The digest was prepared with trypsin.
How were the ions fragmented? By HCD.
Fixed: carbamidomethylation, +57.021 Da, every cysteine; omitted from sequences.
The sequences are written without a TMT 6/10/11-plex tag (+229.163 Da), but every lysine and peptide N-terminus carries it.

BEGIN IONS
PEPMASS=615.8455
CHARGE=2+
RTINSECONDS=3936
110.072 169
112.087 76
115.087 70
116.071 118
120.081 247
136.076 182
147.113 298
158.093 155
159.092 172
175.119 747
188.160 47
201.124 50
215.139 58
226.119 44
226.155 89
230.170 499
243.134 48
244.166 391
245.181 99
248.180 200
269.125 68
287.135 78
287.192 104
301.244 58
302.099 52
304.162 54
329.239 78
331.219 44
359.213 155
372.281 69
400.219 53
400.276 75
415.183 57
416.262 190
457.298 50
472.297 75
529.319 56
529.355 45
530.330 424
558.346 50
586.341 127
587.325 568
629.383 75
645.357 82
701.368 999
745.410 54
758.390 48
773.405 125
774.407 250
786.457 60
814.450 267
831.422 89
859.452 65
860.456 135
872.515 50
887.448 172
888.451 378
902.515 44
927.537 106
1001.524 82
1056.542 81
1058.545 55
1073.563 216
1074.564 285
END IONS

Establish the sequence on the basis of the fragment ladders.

Precursor m/z 615.8455 at 2+ works out to 1229.676 Da neutral mass.

Take water plus a proton (19.018) as the start and read the y series from the C-terminus:
y1 175.119: +156.101 = R
y2 304.162: +129.043 = E
y4 530.330: +226.168 = a gap consistent with L/I + L/I
y5 645.357: +115.027 = D
y6 774.407: +129.050 = E
y7 831.422: +57.015 = G
MH+ minus the last y ion: 399.26 = a gap that could be A + V, or G + L/I, after taking off the terminal +229.16

In the b series, reading runs from the N-terminus and begins at a proton (1.007):
b1 287.192: +286.185 = G with the terminal +229.16
b2 400.276: +113.084 = L/I
b3 457.298: +57.022 = G
b4 586.341: +129.043 = E
b5 701.368: +115.027 = D
b6 814.450: +113.082 = L/I
b7 927.537: +113.087 = L/I
From the final b ion to the whole peptide (MH+ minus water): 285.14 = a gap that could be E + R, or V + W

GLGEDILER is the matched peptide, and its calculated mass is 1229.682 Da. The masses do not tell L from I, so that choice is not read from the ladders.

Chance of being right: 99%
Peak identities:
175.12 y1
304.16 y2
530.33 y4
645.36 y5
774.41 y6
831.42 y7
287.19 b1
400.28 b2
457.30 b3
586.34 b4
701.37 b5
814.45 b6
927.54 b7
158.09 y1-NH3
287.14 y2-NH3
400.22 y3-NH3
372.28 a2
558.35 a4
786.46 a6
302.10 internal-GED
415.18 internal-LGED
112.09 imm. R-NH3
230.17 cleaved tag